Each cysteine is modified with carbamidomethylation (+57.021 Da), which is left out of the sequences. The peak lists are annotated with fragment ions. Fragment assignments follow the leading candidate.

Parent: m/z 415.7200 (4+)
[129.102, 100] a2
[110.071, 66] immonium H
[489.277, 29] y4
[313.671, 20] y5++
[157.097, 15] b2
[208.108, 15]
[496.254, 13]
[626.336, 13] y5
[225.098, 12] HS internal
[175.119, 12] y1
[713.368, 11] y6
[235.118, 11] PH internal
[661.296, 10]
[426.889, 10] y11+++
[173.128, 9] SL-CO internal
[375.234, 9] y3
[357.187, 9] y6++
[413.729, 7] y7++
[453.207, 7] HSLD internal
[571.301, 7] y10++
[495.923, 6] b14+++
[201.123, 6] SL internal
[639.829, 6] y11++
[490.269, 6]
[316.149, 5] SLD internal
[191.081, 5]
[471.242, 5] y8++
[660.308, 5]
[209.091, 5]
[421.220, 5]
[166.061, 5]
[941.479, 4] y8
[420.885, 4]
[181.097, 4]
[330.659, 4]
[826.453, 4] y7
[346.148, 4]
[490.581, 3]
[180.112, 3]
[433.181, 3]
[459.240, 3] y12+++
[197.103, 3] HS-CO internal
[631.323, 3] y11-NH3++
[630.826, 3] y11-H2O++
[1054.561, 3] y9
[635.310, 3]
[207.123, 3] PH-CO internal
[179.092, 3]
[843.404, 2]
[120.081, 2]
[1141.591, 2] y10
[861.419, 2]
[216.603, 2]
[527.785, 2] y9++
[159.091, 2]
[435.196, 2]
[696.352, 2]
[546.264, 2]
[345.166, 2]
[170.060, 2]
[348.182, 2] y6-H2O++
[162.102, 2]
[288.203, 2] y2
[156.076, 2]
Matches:
- GVQPHSLDLSHNSLR (99%)
Mods: none
Chemical formula: C70H114N24O23
Cleavages seen: 13 of 14
Protein match: Monocyte differentiation antigen CD14 (CD14, P08571)
Stretches of unproven order: G1-V2

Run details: Organism: Homo sapiens. Conditions of this sample: material: urine; clinical group: healthy; extract: protein fraction (ultrafiltration retentate, digested); fraction: fraction 7-9; method: LC-MS/MS, Q Exactive. Fragmentation technique: HCD.